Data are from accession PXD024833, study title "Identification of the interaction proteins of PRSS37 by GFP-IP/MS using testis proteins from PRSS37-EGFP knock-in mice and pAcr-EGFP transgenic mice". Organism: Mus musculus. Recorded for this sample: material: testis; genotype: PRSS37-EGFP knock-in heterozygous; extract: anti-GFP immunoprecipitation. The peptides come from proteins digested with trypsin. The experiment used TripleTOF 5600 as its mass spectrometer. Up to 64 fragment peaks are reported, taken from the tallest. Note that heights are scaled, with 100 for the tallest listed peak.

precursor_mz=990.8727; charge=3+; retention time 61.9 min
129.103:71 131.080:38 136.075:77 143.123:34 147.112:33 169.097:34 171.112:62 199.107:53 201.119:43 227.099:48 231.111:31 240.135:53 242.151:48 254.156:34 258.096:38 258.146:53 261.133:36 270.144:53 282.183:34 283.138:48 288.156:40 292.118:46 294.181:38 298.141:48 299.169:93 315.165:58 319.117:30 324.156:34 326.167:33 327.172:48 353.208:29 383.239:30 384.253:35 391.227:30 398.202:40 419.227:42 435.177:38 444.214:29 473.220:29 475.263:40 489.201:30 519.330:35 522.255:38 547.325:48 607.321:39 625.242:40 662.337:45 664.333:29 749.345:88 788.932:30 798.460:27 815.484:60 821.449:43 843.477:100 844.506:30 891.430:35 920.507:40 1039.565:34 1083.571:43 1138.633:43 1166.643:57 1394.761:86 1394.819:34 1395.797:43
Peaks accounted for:
136.08	Imm-Y
254.16	b2
294.18	int. PPV
324.16	int. PPE
547.33	b5
607.32	y5
788.93	b15^2
815.48	a8
821.45	y7
843.48	b8
920.51	y8
1083.57	y9
1138.63	a11
1166.64	b11
1394.76	y12
Likeliest peptide: RPPPVPAQPPEPEALPTIYVITPTYAR
Assignment confidence: 90%
Error: -1.8 ppm; Matched intensity: 27%; Cleavages seen: 9 of 26; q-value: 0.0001; From protein: Galactosylgalactosylxylosylprotein 3-beta-glucuronosyltransferase 3 (B3gat3, P58158); Protein positions: 60-86